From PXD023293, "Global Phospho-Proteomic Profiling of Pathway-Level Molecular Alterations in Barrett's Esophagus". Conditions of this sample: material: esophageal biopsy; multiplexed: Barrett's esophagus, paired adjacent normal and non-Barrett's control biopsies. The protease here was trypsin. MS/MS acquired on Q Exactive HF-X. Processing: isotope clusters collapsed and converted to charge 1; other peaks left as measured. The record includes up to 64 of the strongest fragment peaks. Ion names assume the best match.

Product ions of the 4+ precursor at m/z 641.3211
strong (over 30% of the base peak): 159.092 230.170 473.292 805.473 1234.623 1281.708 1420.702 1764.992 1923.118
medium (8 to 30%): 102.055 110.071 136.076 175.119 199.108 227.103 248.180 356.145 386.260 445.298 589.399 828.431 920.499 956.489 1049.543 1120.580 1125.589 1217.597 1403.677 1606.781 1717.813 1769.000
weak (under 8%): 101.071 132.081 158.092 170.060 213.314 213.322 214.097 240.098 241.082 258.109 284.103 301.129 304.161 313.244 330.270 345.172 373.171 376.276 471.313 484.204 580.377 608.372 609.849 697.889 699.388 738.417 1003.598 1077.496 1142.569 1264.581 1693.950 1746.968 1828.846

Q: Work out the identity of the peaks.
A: {"175.119": "y1+ +R", "589.399": "y3+ +GK(+229.16)", "805.473": "y5+ +SE", "920.499": "y6+ +D", "1049.543": "y7+ +E", "1120.580": "y8+ +A", "1234.623": "y9+ +N", "1420.702": "y10+ +W", "1606.781": "y11+ +W", "473.292": "b2+ +DK(+229.16)", "699.388": "b4+ +PE", "828.431": "b5+ +E", "956.489": "b6+ +Q", "1142.569": "b7+ +W", "158.092": "y1-NH3+", "1217.597": "y9-NH3+", "1403.677": "y10-NH3+", "1717.813": "y12-NH3+", "445.298": "a2+", "199.108": "internal-PE-CO", "227.103": "internal-PE", "240.098": "internal-EQ-H2O", "258.109": "internal-EQ", "301.129": "internal-WN", "356.145": "internal-PEE", "484.204": "internal-PEEQ", "101.071": "Q immonium", "102.055": "E immonium", "159.092": "W immonium", "230.170": "cleaved tag"}

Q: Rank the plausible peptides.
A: DK(+229.16)PEEQWWNAEDSEGK(+229.16)R, confident

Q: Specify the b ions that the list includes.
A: b2, b4, b5, b6 and b7.